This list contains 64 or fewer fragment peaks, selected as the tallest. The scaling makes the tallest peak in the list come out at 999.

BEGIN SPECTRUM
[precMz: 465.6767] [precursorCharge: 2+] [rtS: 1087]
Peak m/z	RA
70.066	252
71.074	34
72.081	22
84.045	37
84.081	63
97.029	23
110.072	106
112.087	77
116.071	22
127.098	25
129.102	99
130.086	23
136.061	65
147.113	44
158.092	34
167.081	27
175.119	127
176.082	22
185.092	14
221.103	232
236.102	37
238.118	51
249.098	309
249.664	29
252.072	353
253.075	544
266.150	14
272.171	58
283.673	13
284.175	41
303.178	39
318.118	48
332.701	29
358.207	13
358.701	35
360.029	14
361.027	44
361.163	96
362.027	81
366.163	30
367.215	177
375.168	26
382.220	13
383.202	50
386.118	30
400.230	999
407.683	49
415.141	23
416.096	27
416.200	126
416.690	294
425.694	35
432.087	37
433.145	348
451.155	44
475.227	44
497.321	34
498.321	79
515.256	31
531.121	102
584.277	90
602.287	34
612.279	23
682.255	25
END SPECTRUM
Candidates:
  [Gln->pyro-Glu]-QHS[Phospho]DPGAR	firm
Modified residues: cyclisation to pyroglutamate on the N-terminus and phosphorylation on S3
Molecular formula: C34H52N13O16P
Precursor mass error: -0.4 ppm
Bonds covered: 5 of 7
Neutral mass: 929.339 Da
Stretches of unproven order: Q1-H2, G6-A7
Assignments: y1 at 175.119 | y3 at 303.178 | y4 at 400.230 | y5 at 515.256 | y6 at 682.255 | b2 at 249.098 | b3 at 416.096 | b4 at 531.121 | y1-NH3 at 158.092 | y4-H2O at 382.220 | y4-NH3 at 383.202 | y6-H3PO4 at 584.277 | b3-H3PO4 at 318.118 | b4-H3PO4 at 433.145 | a1 at 84.045 | a2 at 221.103 | precursor-H3PO4 2+ at 416.690 | Imm-P at 70.066 | Imm-H at 110.072 | Imm-R-NH3 at 112.087

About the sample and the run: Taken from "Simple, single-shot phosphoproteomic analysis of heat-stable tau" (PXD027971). The study's record names Macaca mulatta and Rattus norvegicus. Experimental condition: material: dorsolateral prefrontal cortex; time: 28.6 years of age; age group: aged; extract: heat-stable fraction, TiO2 phosphopeptide enrichment. The protease used was trypsin. The instrument in this experiment was Q Exactive.